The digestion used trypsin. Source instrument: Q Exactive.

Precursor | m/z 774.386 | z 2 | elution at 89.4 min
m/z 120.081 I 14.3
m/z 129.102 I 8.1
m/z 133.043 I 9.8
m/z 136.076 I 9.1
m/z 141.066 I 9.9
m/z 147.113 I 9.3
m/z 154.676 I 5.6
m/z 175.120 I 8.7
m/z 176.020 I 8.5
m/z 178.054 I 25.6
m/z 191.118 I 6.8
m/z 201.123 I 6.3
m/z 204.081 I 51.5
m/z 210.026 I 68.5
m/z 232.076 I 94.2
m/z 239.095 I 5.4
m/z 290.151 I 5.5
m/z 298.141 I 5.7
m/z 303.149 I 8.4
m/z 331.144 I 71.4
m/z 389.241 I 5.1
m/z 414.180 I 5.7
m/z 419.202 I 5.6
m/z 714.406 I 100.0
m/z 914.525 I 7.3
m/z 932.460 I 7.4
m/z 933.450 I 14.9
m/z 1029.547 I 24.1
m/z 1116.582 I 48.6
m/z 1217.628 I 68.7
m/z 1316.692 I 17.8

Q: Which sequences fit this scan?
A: C(+57.02)AVTSDSIPLDELK
Certainty: 99%

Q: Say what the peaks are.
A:
y1-H2O	129.102
a1	133.043
y1	147.113
internal-VT	201.123
a2	204.081
b2	232.076
a3	303.149
b3	331.144
y3	389.241
b4-H2O	414.180
y6	714.406
y8	914.525
y9	1029.547
y10	1116.582
y11	1217.628
y12	1316.692

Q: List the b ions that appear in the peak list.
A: b2 and b3.

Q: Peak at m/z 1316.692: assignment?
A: What appears at m/z 1316.692 is y12, namely the last 12 residues (VTSDSIPLDELK), charge 1+.

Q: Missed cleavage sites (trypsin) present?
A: No, none.